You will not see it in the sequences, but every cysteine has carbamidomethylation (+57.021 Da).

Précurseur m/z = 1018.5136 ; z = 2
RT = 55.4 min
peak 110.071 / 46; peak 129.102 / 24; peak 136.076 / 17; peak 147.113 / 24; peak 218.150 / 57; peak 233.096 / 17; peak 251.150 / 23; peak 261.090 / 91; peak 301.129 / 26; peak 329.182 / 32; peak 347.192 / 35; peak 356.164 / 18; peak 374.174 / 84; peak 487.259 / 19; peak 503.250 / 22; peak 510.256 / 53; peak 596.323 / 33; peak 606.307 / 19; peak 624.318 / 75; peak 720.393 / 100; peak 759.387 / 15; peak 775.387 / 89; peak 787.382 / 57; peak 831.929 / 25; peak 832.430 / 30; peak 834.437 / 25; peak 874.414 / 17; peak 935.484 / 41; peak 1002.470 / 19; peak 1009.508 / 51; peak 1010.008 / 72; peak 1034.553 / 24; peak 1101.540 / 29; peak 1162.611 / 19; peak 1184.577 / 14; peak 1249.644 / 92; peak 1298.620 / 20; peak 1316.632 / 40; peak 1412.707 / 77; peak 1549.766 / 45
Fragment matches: [(147.113, "y1"), (218.150, "y2"), (347.192, "y3"), (510.256, "y4"), (720.393, "y6"), (834.437, "y7"), (935.484, "y8"), (1034.553, "y9"), (1162.611, "y10"), (1249.644, "y11"), (1412.707, "y12"), (1549.766, "y13"), (775.387, "y13 2+"), (831.929, "y14 2+"), (261.090, "b2"), (374.174, "b3"), (487.259, "b4"), (624.318, "b5"), (787.382, "b6"), (874.414, "b7"), (1002.470, "b8"), (1101.540, "b9"), (1316.632, "b11"), (129.102, "y1-H2O"), (329.182, "y3-H2O"), (356.164, "b3-H2O"), (606.307, "b5-H2O"), (1184.577, "b10-H2O"), (1298.620, "b11-H2O"), (233.096, "a2"), (596.323, "a5"), (759.387, "a6"), (1009.508, "precursor-H2O 2+"), (1010.008, "precursor-NH3 2+"), (251.150, "int IH"), (301.129, "int HY"), (503.250, "int PLYE"), (110.071, "imm(H)"), (136.076, "imm(Y)"), (832.430, "y14 2+ M+1")]
Putative IDs:
- EMIIHYSQVTNPLYEAK - 0.99
Formula: C92H142N22O28S | Mass error: +2.1 ppm | Cleavages seen: 14 of 16 | Protein match: Molybdopterin oxidoreductase, chain A (SMUL_0274, A0AA86AIZ4) | Organism: Sulfurospirillum multivorans

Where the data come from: The study's record names Sulfurospirillum multivorans and Sulfurospirillum cavolei NBRC 109482. The sample: material: cells; extract: crude extract, short SDS gel cleanup. The digesting enzyme was trypsin. The instrument in this experiment was Orbitrap Fusion; ions were fragmented by HCD.